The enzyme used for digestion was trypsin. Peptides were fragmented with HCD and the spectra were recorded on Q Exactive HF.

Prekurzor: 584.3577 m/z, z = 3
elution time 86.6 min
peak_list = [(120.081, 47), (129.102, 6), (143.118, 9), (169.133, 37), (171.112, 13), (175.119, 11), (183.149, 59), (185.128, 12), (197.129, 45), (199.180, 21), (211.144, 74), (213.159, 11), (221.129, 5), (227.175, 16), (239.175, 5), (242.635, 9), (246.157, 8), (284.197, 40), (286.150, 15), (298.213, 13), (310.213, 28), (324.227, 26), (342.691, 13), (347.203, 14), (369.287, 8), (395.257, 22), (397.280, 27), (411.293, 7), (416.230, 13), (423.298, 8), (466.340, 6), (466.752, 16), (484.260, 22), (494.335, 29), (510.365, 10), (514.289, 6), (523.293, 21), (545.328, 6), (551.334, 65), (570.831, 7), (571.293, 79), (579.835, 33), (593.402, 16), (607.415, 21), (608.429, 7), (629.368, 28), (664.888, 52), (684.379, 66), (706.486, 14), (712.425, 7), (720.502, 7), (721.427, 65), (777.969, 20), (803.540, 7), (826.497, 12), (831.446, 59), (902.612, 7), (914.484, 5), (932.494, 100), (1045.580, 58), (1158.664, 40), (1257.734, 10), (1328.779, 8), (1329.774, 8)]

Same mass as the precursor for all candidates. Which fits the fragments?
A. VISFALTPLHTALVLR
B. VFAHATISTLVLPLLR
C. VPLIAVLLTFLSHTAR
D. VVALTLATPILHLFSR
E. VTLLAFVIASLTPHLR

C. Tally of matched b and y ions: 3 for A, 3 for B, 30 for C, 2 for D and 2 for E.

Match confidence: 99%
Ions assigned:
Imm-F 120.081
int(AV-28) 143.118
a2 169.133
int(AV) 171.112
y1 175.119
int(PL-28) 183.149
int(IA) 185.128
b2 197.129
int(LI-28) 199.180
int(PL) 211.144
int(VL) 213.159
int(LI) 227.175
y4(2+) 242.635
y2 246.157
int(IAV) 284.197
y5(2+) 286.150
int(LIA) 298.213
b3 310.213
int(PLI) 324.227
y6(2+) 342.691
y3 347.203
int(LIAV) 397.280
y7(2+) 416.230
b4 423.298
a5 466.340
y8(2+) 466.752
y4 484.260
b5 494.335
y9-18(2+) 514.289
y9(2+) 523.293
y15(3+) 551.334
y10-18(2+) 570.831
y5 571.293
y10(2+) 579.835
b6 593.402
int(PLIAVL) 607.415
y11(2+) 629.368
y12(2+) 664.888
y6 684.379
b7 706.486
y13-18(2+) 712.425
y13(2+) 721.427
y14(2+) 777.969
y15(2+) 826.497
y7 831.446
b9-18 902.612
y8-18 914.484
y8 932.494
y9 1045.580
y10 1158.664
y11 1257.734
y12 1328.779
y12 isotope 1329.774